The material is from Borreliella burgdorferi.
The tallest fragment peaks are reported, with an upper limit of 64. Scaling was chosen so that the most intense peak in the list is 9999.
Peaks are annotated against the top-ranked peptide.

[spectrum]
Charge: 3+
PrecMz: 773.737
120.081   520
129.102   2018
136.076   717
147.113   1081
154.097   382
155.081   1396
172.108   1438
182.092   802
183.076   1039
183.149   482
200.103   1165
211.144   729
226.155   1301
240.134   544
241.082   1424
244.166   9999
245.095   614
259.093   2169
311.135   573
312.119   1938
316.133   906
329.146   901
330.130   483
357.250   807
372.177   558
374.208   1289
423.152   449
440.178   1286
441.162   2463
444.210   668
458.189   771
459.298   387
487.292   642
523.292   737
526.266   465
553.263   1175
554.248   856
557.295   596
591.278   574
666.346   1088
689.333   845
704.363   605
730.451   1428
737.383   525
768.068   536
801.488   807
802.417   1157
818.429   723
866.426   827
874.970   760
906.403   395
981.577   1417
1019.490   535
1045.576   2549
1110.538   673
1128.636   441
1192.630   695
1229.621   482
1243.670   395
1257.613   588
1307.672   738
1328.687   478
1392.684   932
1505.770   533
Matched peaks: 147.113 [y1]; 244.166 [y2]; 357.250 [y3]; 730.451 [y6]; 801.488 [y7]; 1045.576 [y9]; 523.292 [y9^2]; 1307.672 [y11]; 818.429 [y14^2]; 874.970 [y15^2]; 200.103 [b2]; 329.146 [b3]; 458.189 [b4]; 129.102 [y1-H2O]; 226.155 [y2-H2O]; 981.577 [y9-CH4SO]; 1128.636 [y10-CH4SO]; 1243.670 [y11-CH4SO]; 182.092 [b2-H2O]; 183.076 [b2-NH3]; 311.135 [b3-H2O]; 312.119 [b3-NH3]; 440.178 [b4-H2O]; 441.162 [b4-NH3]; 553.263 [b5-H2O]; 554.248 [b5-NH3]; 666.346 [b6-H2O]; 737.383 [b7-H2O]; 866.426 [b8-H2O]; 1110.538 [b10-NH3]; 1257.613 [b11-NH3]; 172.108 [a2]; 768.068 [precursor-NH3^3]; 183.149 [int PL-CO]; 211.144 [int PL]; 241.082 [int EE-H2O]; 245.095 [int PM(+15.99)]; 259.093 [int EE]; 316.133 [int PM(+15.99)A]; 330.130 [int AEE]; 372.177 [int EEI]; 374.208 [int PLY]; 444.210 [int AEKD]; 487.292 [int PLYI]; 526.266 [int PM(+15.99)APL]; 689.333 [int PM(+15.99)APLY]; 120.081 [imm F]; 136.076 [imm Y]
Best candidate: QAEEIIAEKDFPM(+15.99)APLYIPK
Assignment confidence: high
Modified residues: oxidation on M13; Monoisotopic mass: 2318.1868 Da; Matched intensity: 85%; Order taken from the database: Q1-A2, A7-K9, D10-F11, P12-M13, P15-Y17